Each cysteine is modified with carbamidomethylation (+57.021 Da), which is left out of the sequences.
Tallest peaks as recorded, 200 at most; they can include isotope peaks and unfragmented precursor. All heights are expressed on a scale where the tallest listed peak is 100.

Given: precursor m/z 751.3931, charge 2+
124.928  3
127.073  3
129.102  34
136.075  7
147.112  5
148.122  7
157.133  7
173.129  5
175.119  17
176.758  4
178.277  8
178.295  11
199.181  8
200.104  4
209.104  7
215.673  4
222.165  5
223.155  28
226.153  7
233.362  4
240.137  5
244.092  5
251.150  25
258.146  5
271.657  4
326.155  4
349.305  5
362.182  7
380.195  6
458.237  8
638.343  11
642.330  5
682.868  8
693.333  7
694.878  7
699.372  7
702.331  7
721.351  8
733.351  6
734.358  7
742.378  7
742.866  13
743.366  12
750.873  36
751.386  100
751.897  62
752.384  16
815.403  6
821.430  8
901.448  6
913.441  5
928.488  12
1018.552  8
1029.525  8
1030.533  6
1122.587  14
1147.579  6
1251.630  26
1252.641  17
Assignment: HLESTLKTCVGTR [high]
Modifications: only the fixed ones; Precursor mass error: -0.1 ppm; Bonds covered: 6 of 12; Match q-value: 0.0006; Protein: Serine/threonine-protein kinase 31 (Stk31, Q99MW1); Protein's organism: Mus musculus; Order taken from the database: S4-L6, T8-T12
Ion assignments: {"175.119": "y1", "693.333": "y6", "821.430": "y7", "1122.587": "y10", "1251.630": "y11", "682.868": "y12^2", "251.150": "b2", "380.195": "b3", "362.182": "b3-H2O", "223.155": "a2", "742.378": "precursor-H2O^2", "742.866": "precursor-NH3^2", "258.146": "int. VGT", "743.366": "precursor-NH3^2 13C", "1252.641": "y11 13C"}

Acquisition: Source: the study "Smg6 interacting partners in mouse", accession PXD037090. The origin of the sample is Mus musculus. Sample details: material: chromatoid body from testis; genotype: control (Smg6 floxed, Ngn3-Cre negative); extract: DDX4 immunoprecipitation (chromatoid body isolation). Proteolysis: trypsin. MS instrument: LTQ Orbitrap Elite | fragmentation: HCD.